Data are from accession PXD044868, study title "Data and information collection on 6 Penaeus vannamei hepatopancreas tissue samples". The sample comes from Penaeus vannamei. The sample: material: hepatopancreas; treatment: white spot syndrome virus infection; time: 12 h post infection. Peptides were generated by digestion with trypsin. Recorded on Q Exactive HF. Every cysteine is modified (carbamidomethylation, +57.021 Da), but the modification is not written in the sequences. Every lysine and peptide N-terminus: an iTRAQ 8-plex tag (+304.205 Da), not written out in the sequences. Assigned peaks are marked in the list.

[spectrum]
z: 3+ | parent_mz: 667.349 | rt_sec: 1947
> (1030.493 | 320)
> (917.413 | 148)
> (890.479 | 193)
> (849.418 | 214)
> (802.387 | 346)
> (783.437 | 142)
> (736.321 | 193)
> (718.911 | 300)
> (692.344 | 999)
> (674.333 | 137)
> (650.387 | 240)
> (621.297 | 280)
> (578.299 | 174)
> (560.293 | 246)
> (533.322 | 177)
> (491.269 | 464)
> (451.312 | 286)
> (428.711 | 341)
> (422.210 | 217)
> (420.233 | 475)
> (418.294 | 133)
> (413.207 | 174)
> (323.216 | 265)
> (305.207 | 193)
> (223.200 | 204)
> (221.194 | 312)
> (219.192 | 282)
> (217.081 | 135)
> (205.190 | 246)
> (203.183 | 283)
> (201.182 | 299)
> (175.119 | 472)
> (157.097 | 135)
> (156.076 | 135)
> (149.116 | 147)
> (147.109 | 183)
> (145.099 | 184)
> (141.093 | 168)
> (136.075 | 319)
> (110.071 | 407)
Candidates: no peptide assigned
Observed mass: 1999.025 Da